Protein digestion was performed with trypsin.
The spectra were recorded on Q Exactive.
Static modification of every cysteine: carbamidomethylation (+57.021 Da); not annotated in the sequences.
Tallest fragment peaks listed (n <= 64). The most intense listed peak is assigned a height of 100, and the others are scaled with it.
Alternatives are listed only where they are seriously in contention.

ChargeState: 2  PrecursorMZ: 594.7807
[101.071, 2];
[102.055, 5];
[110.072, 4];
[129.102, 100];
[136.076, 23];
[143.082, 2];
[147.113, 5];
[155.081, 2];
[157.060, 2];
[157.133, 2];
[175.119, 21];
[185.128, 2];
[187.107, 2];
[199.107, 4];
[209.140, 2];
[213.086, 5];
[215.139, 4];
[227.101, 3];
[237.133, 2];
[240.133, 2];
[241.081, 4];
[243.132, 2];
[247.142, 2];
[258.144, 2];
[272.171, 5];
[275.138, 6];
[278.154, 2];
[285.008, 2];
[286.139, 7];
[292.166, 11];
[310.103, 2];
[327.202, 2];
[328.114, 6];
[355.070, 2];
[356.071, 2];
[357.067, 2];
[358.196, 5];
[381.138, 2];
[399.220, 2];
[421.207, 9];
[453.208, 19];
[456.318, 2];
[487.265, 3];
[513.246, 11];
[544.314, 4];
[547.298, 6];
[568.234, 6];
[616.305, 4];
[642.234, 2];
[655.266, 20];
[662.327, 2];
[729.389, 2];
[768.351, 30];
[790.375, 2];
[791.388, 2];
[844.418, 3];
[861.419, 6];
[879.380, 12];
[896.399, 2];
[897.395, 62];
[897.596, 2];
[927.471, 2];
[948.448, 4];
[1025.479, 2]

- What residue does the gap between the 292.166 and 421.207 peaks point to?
  Spacing 129.041 -> glutamate (E), residue mass 129.043.

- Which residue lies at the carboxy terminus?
  Arginine, symbol R.

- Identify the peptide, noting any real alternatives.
  YKELSDYDR [99%]

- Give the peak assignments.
  E immonium	102.06
Y immonium	136.08
y1	175.12
int EL-CO	215.14
int KE-H2O	240.13
int EL	243.13
int KE	258.14
b2-NH3	275.14
b2	292.17
b3	421.21
y3	453.21
y8++	513.25
y4	568.23
y5	655.27
y6	768.35
y7-H2O	879.38
y7	897.40
y8	1025.48